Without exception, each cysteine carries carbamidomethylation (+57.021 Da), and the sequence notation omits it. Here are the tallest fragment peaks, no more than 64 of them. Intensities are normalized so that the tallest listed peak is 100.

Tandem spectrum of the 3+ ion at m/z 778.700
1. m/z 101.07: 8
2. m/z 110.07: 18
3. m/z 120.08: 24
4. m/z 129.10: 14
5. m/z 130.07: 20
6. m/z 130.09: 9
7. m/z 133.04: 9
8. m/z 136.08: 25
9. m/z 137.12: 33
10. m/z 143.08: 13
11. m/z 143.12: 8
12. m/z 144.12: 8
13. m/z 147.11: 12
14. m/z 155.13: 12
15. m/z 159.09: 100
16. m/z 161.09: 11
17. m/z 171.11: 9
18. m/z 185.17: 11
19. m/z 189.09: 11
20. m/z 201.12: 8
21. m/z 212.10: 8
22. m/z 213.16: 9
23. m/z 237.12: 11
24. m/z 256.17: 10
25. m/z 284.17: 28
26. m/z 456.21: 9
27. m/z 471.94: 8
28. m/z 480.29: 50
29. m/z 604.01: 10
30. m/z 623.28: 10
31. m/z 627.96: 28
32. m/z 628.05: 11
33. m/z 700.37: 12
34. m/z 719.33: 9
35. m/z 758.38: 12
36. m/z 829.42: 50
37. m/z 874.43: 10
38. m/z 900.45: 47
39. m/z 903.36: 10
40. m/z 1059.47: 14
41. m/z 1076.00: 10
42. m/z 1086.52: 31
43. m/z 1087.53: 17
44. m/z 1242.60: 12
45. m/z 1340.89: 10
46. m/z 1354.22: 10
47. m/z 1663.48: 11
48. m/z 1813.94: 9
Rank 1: TSPTQESCTVGVWAAYDPVHK selected as M+1
Posterior probability: 75%
Alternatives: TSPTQ(+0.98)ESCTVGVWAAYDPVHK (15%)
Source protein: Zinc finger FYVE domain-containing protein 1 (ZFYVE1, Q9HBF4)
Position in protein: 210-230
Organism: Homo sapiens
What each peak is, taking the likeliest candidate:
| m/z | ion |
|---|---|
| 101.07 | immonium Q |
| 110.07 | immonium H |
| 129.10 | y1-H2O |
| 130.09 | y1-NH3 |
| 133.04 | immonium C(cam) |
| 136.08 | immonium Y |
| 143.08 | internal AA |
| 147.11 | y1 |
| 159.09 | immonium W |
| 161.09 | a2 |
| 189.09 | b2 |
| 201.12 | internal TV |
| 256.17 | internal VGV |
| 284.17 | y2 |
| 456.21 | internal PTQE |
| 480.29 | y4 |
| 758.38 | y6 |
| 829.42 | y7 |
| 900.45 | y8 |
| 1086.52 | y9 |

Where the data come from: Sample organism: Homo sapiens. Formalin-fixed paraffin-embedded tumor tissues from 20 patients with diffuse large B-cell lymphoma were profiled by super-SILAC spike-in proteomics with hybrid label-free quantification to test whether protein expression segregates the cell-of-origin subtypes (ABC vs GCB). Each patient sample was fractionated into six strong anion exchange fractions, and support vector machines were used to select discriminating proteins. Sample details: material: formalin-fixed paraffin-embedded tumor tissue; clinical group: diffuse large B-cell lymphoma; mixed: patient tumor and super-SILAC cell line standard; extract: tryptic peptides, strong anion exchange fractionation. The enzyme used for digestion was trypsin. The method of fragmentation was HCD.